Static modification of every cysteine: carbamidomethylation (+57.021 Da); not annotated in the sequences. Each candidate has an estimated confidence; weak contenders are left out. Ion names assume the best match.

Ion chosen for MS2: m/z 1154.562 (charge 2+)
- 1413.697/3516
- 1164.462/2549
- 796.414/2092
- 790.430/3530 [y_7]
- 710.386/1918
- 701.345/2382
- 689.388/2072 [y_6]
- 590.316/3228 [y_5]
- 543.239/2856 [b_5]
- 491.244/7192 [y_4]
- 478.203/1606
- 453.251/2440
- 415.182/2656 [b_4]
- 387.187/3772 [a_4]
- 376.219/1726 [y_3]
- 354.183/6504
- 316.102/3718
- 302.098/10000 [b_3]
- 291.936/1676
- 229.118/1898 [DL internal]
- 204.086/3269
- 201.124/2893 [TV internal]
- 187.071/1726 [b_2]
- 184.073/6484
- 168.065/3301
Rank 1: ADDLQAQMEQLFQTVVDQTK - 90%
Modifications: none
Molecular formula: C98H158N26O36S
Calculated monoisotopic mass: 2307.1053 Da
From protein: Type-4 ice-structuring protein LS-12 (AFP4, B5XDA4)
Termini: one end was not made by the enzyme
Residues the ladder does not order: A1-D2, A6-Q13, Q18-K20

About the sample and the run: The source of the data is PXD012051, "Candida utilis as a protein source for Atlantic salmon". The sample material stems from Salmo salar. Sample conditions: material: blood plasma. Proteins were subjected to digestion with trypsin. Acquisition was done on Q Exactive.